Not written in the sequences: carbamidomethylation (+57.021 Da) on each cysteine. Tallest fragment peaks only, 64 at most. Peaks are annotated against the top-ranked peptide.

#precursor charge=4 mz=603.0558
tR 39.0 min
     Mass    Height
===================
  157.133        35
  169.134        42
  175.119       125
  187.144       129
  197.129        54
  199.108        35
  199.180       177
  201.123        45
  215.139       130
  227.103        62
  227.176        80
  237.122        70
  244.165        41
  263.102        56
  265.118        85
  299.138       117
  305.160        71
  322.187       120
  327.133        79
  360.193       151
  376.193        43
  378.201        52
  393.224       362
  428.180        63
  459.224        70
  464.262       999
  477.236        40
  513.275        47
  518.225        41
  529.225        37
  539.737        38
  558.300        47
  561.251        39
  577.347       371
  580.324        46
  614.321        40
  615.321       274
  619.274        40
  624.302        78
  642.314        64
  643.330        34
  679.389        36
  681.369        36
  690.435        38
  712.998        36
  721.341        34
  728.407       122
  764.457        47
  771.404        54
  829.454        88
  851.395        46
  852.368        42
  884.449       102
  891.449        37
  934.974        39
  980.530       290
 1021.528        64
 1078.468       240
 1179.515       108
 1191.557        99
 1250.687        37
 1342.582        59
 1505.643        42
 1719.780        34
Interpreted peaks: 464.26 [y(4)] | 577.35 [y(5)] | 393.22 [y(3)] | 199.18 [int. IL-CO] | 360.19 [b(3)-H2O] | 215.14 [b(2)] | 187.14 [a(2)] | 175.12 [y(1)] | 322.19 [y(2)] | 299.14 [int. YY-CO] | 884.45 [y(15)^2+] | 265.12 [int. TY] | 227.18 [int. IL] | 327.13 [int. YY] | 624.30 [b(5)-H2O] | 305.16 [y(2)-NH3] | 237.12 [int. TY-CO] | 642.31 [b(5)] | 1021.53 [y(9)] | 428.18 [int. TYY] | 227.10 [int. PE] | 771.40 [y(13)^2+] | 197.13 [b(2)-H2O] | 378.20 [b(3)] | 518.23 [int. PEYQ] | 614.32 [a(5)] | 619.27 [int. PEYQT] | 934.97 [y(16)^2+] | 690.44 [y(6)] | 199.11 [int. TP] | 1719.78 [b(14)]
Likeliest peptide: LTYYTPEYQTKDTDILAAFR [very strong, 99%]
Modified residues: none | Molecular formula: C111H165N25O35 | Precursor mass error: +1.7 ppm | Cleavages seen: 12 of 19 | Observed mass: 2408.194 Da

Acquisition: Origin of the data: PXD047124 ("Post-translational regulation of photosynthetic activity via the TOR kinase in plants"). Species of origin: Nicotiana benthamiana. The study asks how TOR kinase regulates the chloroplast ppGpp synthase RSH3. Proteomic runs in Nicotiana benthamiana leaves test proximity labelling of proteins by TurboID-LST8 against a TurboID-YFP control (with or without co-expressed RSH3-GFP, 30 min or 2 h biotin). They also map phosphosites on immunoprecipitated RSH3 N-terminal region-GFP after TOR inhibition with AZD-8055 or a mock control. Sample conditions: material: leaf; treatment: vehicle (DMSO). Protein digestion was performed with trypsin. MS instrument: Q Exactive | fragmentation: HCD.